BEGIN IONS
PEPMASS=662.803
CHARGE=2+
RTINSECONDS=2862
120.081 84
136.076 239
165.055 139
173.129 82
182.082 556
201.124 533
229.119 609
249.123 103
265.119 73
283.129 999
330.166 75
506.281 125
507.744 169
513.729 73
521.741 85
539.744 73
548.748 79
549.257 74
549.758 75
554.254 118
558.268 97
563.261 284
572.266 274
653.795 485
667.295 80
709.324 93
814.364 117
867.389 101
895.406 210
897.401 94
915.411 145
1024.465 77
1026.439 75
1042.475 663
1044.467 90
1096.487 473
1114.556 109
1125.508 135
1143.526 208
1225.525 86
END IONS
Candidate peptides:
* VETQNHWFTY, near certain, 99%
PTMs: none | Bond coverage: 8 of 9 | Protein: Proteasome subunit alpha type-5 (PSMA5, P28066) | Protein's organism: Homo sapiens | Neutral mass: 1323.591 Da | Order not shown by the fragments: Q4-N5
Assignments: 120.081 = F immonium; 136.076 = Y immonium; 182.082 = y1; 201.124 = a2; 229.119 = b2; 249.123 = internal-FT; 265.119 = y2-H2O; 283.129 = y2; 330.166 = b3; 521.741 = b8 2+; 539.744 = y8-H2O 2+; 548.748 = y8 2+; 554.254 = b5-H2O; 563.261 = b9-H2O 2+; 572.266 = b5; 653.795 = precursor-H2O 2+; 709.324 = b6; 895.406 = b7; 1024.465 = b8-H2O; 1042.475 = b8; 1096.487 = y8; 1125.508 = b9-H2O; 1143.526 = b9; 1225.525 = y9

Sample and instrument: Species of origin: Homo sapiens. Fragmentation type: HCD.